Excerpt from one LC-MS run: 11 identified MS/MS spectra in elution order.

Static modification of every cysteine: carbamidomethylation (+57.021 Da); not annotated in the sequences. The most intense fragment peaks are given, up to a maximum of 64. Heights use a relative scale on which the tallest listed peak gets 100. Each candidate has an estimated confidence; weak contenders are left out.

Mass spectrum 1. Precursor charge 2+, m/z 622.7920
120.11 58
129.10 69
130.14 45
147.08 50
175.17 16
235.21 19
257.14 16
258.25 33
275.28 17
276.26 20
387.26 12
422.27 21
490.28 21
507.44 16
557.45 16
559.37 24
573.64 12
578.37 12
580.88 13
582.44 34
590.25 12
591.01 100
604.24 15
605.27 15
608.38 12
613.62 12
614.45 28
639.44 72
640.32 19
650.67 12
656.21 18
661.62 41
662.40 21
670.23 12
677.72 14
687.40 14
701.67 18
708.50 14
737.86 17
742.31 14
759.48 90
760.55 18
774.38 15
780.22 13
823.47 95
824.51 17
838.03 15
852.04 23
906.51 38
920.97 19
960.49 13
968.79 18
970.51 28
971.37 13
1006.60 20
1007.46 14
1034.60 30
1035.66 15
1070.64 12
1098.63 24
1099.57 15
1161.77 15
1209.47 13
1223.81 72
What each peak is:
823.47 b7
129.10 a1 or y1-H2O
120.11 immonium F
147.08 y1
258.25 y2-NH3
970.51 b8
1098.63 b9
490.28 b4
422.27 y3
824.51 b7 isotope
275.28 y2
257.14 y2-H2O
604.24 b5-NH3
1099.57 b9 isotope
708.50 b6
971.37 b8 isotope
Rank 1: RSM(+15.99)VMSDFQK (probable)
Calculated mass: 1243.5689 Da
Bond coverage: 5 of 9
From protein: ATP-dependent zinc metalloprotease FtsH (ftsH, P57462)

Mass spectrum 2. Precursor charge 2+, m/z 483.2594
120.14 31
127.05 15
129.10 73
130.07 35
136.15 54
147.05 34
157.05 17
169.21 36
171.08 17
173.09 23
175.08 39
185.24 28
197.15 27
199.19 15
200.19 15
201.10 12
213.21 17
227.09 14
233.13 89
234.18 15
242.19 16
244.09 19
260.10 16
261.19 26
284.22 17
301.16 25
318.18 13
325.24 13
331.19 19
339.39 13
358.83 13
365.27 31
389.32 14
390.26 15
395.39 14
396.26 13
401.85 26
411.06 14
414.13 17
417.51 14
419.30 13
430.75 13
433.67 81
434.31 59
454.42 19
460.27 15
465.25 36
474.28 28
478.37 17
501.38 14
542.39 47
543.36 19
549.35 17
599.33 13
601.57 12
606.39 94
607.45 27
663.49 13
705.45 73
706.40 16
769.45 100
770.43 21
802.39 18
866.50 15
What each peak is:
769.45 y7
606.39 y6
433.67 y8^2
129.10 y1-H2O
136.15 immonium Y
169.21 a2
147.05 y1
365.27 y3
474.28 precursor-H2O^2
197.15 b2
607.45 y6 isotope
770.43 y7 isotope
478.37 y4
549.35 y5
200.19 y2-H2O
460.27 a5 or y4-H2O
866.50 y8
389.32 a4
Rank 1: VPYGAIM(+15.99)AK (secure)
Calculated mass: 964.5052 Da
Bond coverage: 7 of 8
From protein: DNA-directed RNA polymerase subunit beta' (rpoC, P57145)

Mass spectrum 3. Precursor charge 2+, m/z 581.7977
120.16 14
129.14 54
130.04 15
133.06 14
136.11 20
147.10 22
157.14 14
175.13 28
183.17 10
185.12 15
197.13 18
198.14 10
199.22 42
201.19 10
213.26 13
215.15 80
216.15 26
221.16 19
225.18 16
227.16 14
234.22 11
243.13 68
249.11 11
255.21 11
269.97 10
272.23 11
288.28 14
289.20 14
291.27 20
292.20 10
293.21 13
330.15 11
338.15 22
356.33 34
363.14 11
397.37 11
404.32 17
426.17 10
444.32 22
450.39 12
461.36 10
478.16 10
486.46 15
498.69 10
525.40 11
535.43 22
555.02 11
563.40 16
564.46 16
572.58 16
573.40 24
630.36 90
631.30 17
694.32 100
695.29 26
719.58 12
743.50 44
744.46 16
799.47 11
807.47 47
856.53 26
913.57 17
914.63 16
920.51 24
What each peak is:
694.32 y6
215.15 a2
243.13 b2
807.47 y7
356.33 b3
175.13 y1
695.29 y6 isotope
920.51 y8
338.15 b3-H2O
404.32 y7^2
225.18 b2-H2O
157.14 y1-H2O
Rank 1: EILIGSNNM(+15.99)R (probable)
Calculated mass: 1161.5812 Da
Bond coverage: 4 of 9
From protein: Protein translocase subunit SecA (secA, P57297)

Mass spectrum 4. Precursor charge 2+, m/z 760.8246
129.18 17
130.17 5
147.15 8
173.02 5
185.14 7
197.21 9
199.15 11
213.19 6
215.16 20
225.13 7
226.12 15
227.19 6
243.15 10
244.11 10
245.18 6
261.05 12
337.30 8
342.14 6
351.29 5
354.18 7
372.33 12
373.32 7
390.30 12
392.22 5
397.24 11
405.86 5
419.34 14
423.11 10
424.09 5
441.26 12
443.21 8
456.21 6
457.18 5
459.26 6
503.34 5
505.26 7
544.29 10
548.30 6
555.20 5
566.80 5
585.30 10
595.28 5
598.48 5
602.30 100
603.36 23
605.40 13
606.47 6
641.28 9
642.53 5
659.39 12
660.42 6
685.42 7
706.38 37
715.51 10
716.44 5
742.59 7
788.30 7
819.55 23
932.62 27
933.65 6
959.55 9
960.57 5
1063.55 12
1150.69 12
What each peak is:
602.30 y5
603.36 y5 isotope
215.16 a2
129.18 y1-H2O
659.39 b6-H2O
261.05 y2
372.33 y3-H2O
390.30 y3
397.24 b4-H2O
243.15 b2
585.30 y5-NH3
423.11 y7^2
544.29 b5-H2O
715.51 y6
959.55 y8
147.15 y1
788.30 b7-H2O
505.26 y4
225.13 b2-H2O
660.42 b6-H2O isotope
960.57 y8 isotope
716.44 y6 isotope
Rank 1: ELGDM(+15.99)DEIPDENK (secure)
Calculated mass: 1519.6348 Da
Bond coverage: 9 of 12
From protein: Lon protease (lon, P57549)

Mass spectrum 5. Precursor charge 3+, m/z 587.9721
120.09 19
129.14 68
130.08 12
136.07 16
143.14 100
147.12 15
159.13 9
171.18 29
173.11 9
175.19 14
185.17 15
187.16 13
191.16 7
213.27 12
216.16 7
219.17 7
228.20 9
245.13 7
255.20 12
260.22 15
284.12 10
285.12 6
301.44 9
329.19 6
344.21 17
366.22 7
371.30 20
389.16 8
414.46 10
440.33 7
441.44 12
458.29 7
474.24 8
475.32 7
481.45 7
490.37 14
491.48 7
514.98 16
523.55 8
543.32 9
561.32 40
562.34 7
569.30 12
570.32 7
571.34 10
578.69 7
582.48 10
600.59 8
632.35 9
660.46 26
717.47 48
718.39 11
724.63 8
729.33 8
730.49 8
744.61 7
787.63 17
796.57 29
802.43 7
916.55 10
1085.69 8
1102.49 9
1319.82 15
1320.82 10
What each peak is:
143.14 a2
129.14 y1-H2O
717.47 y7
561.32 y5
171.18 b2
796.57 y15^2
660.46 y6
371.30 y3-H2O
120.09 immonium F
344.21 b7^2
787.63 y15-H2O^2
147.12 y1
1319.82 y12
260.22 y2
490.37 y4
569.30 y16^3
718.39 y7 isotope
1320.82 y12 isotope
916.55 b9
1102.49 b11
228.20 b3
389.16 y3
523.55 b10^2
724.63 y13^2
562.34 y5 isotope
802.43 b8
Rank 1: GLGSKPFDNEGVATEIK (secure)
Calculated mass: 1760.8945 Da
Bond coverage: 15 of 16
From protein: Metalloprotease PmbA homolog (pmbA, P57191)

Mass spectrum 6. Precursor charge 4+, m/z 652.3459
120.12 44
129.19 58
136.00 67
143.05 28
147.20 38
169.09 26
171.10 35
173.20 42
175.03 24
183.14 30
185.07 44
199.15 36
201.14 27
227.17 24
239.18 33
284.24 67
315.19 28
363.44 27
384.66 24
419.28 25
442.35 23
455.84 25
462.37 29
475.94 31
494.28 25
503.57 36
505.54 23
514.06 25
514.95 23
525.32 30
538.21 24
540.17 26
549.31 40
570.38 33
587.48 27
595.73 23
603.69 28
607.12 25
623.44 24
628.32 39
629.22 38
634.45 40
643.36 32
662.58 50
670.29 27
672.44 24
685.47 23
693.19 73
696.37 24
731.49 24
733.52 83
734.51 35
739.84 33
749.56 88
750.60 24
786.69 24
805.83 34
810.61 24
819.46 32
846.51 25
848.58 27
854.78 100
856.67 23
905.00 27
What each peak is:
854.78 y15^2
749.56 y13^2
733.52 b14^2
693.19 y12^2
120.12 b2^2
628.32 y11^2
805.83 y14^2
570.38 y15^3
239.18 b2
462.37 y12^3
670.29 y5
514.06 y8^2
538.21 b5
175.03 y1
442.35 y3-H2O
Rank 1: THEGILM(+15.99)TPLIEGGDVKEPLRER (secure)
Calculated mass: 2605.3534 Da
Bond coverage: 11 of 22
From protein: DNA-directed RNA polymerase subunit beta' (rpoC, P57145)

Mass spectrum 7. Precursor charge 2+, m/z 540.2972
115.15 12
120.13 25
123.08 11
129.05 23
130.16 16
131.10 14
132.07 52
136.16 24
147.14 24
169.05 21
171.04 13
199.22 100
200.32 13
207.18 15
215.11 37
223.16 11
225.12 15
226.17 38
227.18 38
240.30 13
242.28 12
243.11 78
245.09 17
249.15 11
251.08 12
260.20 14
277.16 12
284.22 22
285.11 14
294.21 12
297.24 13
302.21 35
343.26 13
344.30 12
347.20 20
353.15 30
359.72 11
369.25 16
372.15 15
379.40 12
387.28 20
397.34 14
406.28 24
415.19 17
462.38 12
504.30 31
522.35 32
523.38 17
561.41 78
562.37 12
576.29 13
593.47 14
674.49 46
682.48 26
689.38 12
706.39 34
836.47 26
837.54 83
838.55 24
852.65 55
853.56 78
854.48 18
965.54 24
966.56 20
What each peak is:
837.54 y7
561.41 y5
243.11 b2
674.49 y6
226.17 b2-NH3
215.11 a2
504.30 y4
120.13 immonium F
965.54 y8
136.16 immonium Y
147.14 y1
838.55 y7 isotope
406.28 b3
129.05 y1-H2O
225.12 b2-H2O
260.20 y2
576.29 b5
562.37 y5 isotope
242.28 y2-H2O
Rank 1: NQYLGPFIK (secure)
Calculated mass: 1078.5811 Da
Bond coverage: 7 of 8
From protein: NADH-quinone oxidoreductase subunit G (nuoG, P57257)

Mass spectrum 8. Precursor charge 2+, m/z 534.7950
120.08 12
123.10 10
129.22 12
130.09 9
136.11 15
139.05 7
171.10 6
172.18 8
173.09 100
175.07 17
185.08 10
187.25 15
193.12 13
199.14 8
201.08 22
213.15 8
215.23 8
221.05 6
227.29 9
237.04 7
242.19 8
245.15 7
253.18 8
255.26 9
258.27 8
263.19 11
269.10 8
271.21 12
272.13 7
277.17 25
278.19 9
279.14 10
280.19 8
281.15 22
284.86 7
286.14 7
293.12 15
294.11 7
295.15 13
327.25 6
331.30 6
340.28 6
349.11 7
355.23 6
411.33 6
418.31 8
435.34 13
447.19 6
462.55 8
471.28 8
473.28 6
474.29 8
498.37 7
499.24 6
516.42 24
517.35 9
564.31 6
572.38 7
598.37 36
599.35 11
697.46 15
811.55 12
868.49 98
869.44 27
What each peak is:
173.09 a2
868.49 y7
598.37 y4
869.44 y7 isotope
201.08 b2
175.07 y1
136.11 immonium Y
697.46 y5
435.34 y3
120.08 immonium F
811.55 y6
271.21 y2-NH3
599.35 y4 isotope
418.31 y3-NH3
258.27 b3
471.28 b5
355.23 b4-NH3
Rank 1: SLGNVYFLR (secure)
Calculated mass: 1067.5764 Da
Bond coverage: 6 of 8
From protein: Cysteine--tRNA ligase (cysS, P57558)

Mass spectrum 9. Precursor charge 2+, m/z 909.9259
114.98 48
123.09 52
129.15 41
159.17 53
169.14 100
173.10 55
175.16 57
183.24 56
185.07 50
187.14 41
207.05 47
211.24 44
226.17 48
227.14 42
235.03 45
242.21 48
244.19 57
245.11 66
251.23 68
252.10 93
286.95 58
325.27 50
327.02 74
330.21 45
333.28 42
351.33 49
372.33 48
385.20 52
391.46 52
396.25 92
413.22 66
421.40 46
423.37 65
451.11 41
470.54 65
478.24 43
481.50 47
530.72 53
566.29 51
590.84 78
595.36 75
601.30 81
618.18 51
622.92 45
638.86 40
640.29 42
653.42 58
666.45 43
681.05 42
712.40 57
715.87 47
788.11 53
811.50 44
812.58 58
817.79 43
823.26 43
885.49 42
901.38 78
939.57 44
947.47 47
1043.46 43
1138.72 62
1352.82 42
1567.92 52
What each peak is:
252.10 b2
901.38 precursor-H2O^2
595.36 y4
1138.72 y9
175.16 y1
1567.92 y13
566.29 b5
823.26 y6
1352.82 y11
Rank 1: HNNTVDSIDLDCLFR (probable)
Calculated mass: 1817.8366 Da
Bond coverage: 7 of 14
From protein: 5-methyltetrahydropteroyltriglutamate--homocysteine methyltransferase (metE, P57142)

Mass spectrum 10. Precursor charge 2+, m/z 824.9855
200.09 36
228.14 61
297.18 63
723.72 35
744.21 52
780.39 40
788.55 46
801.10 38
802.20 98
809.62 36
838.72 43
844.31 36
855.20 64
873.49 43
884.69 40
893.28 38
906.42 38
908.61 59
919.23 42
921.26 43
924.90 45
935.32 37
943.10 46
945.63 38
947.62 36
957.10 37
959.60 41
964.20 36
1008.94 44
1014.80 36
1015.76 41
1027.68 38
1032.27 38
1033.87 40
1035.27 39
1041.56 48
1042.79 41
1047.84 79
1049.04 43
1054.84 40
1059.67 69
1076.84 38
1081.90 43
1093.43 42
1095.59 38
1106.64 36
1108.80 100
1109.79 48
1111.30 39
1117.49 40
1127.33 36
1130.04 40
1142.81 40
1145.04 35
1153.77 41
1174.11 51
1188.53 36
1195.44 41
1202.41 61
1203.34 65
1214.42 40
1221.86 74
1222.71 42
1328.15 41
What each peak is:
1108.80 y10
1221.86 y11
228.14 b2
908.61 y8
1109.79 y10 isotope
1222.71 y11 isotope
809.62 y7
200.09 a2
Rank 1: NLSILSIVGSNIYKK (probable)
Calculated mass: 1647.9560 Da
Bond coverage: 5 of 14
From protein: Bifunctional aspartokinase/homoserine dehydrogenase (thrA, P57290)

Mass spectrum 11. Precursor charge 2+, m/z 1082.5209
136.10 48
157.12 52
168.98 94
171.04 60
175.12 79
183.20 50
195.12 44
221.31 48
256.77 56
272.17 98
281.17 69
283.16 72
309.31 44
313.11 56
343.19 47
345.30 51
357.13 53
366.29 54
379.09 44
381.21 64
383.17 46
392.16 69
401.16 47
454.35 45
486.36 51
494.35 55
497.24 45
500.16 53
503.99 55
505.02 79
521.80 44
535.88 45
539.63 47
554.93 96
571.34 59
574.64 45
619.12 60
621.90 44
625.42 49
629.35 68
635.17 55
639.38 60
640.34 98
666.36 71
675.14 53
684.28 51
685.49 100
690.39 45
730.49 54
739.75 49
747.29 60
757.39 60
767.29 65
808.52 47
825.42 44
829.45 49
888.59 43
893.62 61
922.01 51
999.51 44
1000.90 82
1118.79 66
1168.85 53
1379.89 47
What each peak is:
272.17 y2
175.12 y1
757.39 y7
571.34 y5
500.16 y4
157.12 y1-H2O
401.16 y3
690.39 y12^2
Rank 1: DAVSANNLFNTLM(+15.99)GEAVEPR (probable)
Calculated mass: 2163.0266 Da
Bond coverage: 7 of 19
From protein: DNA gyrase subunit B (gyrB, P57126)

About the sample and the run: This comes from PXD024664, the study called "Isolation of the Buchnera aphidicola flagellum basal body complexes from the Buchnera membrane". The sample originates from Buchnera aphidicola str. APS (Acyrthosiphon pisum). Tests a procedure to isolate flagellum basal body complexes from the membrane of the aphid endosymbiont Buchnera aphidicola. Samples were taken at five successive purification steps (lysate, pH 10, first spin, third spin, final pellet) and analysed by proteomics to follow the enrichment of flagellum-related proteins. Experimental condition: strain: APS (symbiont of Acyrthosiphon pisum); material: Buchnera cells isolated from pea aphids; host: Acyrthosiphon pisum line LSR1, 4th instar. enzyme=trypsin. For these measurements the instrument was Orbitrap Fusion. MS2 resolution: low (0.5 m/z tolerance).